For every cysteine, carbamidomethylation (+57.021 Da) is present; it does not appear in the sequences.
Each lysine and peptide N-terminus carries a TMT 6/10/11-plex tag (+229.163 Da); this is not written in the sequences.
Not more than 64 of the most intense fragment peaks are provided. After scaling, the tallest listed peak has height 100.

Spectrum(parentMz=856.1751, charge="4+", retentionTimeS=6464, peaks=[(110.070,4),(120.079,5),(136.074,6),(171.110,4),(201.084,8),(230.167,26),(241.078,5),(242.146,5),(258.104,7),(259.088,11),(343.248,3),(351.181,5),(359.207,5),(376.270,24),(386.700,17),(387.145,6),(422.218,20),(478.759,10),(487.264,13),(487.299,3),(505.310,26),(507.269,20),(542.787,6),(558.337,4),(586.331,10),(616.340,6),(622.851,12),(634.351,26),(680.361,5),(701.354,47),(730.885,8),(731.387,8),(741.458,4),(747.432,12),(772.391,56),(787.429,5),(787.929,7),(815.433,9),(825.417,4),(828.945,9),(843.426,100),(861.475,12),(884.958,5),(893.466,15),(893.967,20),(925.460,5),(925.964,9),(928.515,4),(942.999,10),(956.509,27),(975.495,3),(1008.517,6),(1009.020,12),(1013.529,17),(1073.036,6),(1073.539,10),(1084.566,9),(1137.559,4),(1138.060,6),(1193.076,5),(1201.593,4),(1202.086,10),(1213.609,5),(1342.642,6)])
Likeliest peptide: EQVDAALGAEEMVEM[Oxidation]LTDRNLNLEEK
Estimated probability: 80%
Next best: EQVDAALGAEEM[Oxidation]VEMLTDRNLNLEEK (confidence 15%)
Protein match: Dynactin subunit 1 (Dctn1, O08788)
Position in protein: 428-453
Organism: Mus musculus
Observed mass: 3420.671 Da
Peak labels for the leading candidate: 843.426 (b6); 772.391 (b5); 701.354 (b4); 956.509 (b7); 634.351 (y3); 505.310 (y2); 230.167 (whole tag); 376.270 (y1); 893.967 (y13-CH4SO^2 isotope); 1013.529 (b8); 893.466 (y13-CH4SO^2); 487.264 (b2); 622.851 (y8^2); 861.475 (y5); 747.432 (y4); 259.088 (int EE); 586.331 (b3); 815.433 (a6); 1084.566 (b9); 925.964 (y13^2 isotope); 731.387 (y10^2 isotope); 201.084 (int AE); 730.885 (y10^2); 787.929 (y11^2 isotope); 258.104 (int DAA); 1342.642 (b11); 616.340 (y3-H2O); 387.145 (int GAEE); 1213.609 (b10); 787.429 (y11^2); 241.078 (int EE-H2O); 680.361 (y9^2); 925.460 (y13^2); 359.207 (b1); 242.146 (int ALG); 171.110 (int LG); 825.417 (b6-H2O); 558.337 (a3); 928.515 (a7); 487.299 (y2-H2O)

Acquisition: Sample from Mus musculus. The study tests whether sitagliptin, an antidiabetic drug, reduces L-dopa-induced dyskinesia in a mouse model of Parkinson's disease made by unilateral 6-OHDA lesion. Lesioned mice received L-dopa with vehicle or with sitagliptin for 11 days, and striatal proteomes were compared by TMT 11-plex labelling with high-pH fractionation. Experimental condition: run type: fraction series; material: striatum; mixed conditions: vehicle + L-dopa and sitagliptin + L-dopa; fraction: fraction 11. Digestion of the proteins employed trypsin. The fragmentation method was HCD, and the measurements were made on Orbitrap Exploris 240.